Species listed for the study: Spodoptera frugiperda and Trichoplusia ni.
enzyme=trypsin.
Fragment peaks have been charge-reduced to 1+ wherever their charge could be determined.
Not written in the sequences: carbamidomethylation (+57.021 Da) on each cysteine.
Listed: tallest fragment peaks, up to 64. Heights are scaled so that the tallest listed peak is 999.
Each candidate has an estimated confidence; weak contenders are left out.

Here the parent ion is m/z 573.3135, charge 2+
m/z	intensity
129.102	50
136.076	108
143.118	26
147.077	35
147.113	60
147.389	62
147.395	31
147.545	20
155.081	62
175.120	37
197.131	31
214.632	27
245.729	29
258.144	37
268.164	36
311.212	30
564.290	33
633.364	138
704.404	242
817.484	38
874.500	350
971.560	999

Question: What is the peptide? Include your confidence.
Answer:
* SSPGLAFPLEK (99%)

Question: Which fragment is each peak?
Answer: [(129.102, "y1-H2O"), (147.077, "a2"), (147.113, "y1"), (155.081, "int PG"), (258.144, "y2-H2O"), (633.364, "y5"), (704.404, "y6"), (817.484, "y7"), (874.500, "y8"), (971.560, "y9")]

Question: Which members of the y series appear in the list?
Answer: y1, y5, y6, y7, y8 and y9.

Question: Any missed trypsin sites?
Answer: No missed sites.